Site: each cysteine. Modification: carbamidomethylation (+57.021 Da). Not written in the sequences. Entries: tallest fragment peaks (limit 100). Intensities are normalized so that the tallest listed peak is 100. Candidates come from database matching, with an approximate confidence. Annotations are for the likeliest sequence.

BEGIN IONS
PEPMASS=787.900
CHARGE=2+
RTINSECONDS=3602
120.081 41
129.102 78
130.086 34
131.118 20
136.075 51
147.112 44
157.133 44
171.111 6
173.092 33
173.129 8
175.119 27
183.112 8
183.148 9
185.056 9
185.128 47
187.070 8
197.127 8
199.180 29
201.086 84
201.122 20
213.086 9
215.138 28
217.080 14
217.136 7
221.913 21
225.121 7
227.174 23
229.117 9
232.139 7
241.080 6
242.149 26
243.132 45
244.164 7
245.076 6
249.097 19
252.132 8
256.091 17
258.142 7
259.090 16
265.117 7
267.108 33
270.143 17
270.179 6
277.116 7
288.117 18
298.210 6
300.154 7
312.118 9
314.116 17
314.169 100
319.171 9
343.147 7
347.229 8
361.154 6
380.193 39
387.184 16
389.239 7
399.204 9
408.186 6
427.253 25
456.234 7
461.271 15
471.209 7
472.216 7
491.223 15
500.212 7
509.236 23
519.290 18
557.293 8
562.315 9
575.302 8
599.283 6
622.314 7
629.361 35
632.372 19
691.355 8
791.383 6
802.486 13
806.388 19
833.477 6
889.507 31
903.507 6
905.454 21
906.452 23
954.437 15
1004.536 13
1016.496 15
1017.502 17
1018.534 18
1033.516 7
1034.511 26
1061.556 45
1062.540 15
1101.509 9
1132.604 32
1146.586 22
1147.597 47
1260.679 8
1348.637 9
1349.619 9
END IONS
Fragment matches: 175.12 -> y1 +R, 232.14 -> y2 +G, 319.17 -> y3 +S, 519.29 -> y5 +SL, 632.37 -> y6 +L, 802.49 -> y8 +GI, 889.51 -> y9 +S, 1004.54 -> y10 +N(deam), 1061.56 -> y11 +G, 1132.60 -> y12 +A, 185.13 -> b2 +AL, 314.17 -> b3 +E, 622.31 -> y13-H2O²⁺, 157.13 -> a2, 258.14 -> SGI internal
Peptide: ALEEAGN(deam)SGILSLSGR
Confidence: firm, 99%
Chemical formula: C65H111N19O26
Calculated monoisotopic mass: 1573.7948 Da
Intensity explained: 22%
Bonds covered: 12 of 15
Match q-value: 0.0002
Protein: Leucine-rich repeat and calponin homology domain-containing protein 2 (Lrch2, Q3UMG5)
Residues: 91-106
Measured neutral mass: 1573.785 Da
Residues whose order the peaks leave open: A1-L2, G9-I10, S12-L13

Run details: The sample analysed here came from Mus musculus. Protease used: trypsin. Instrument = Q Exactive HF; fragmentation = HCD.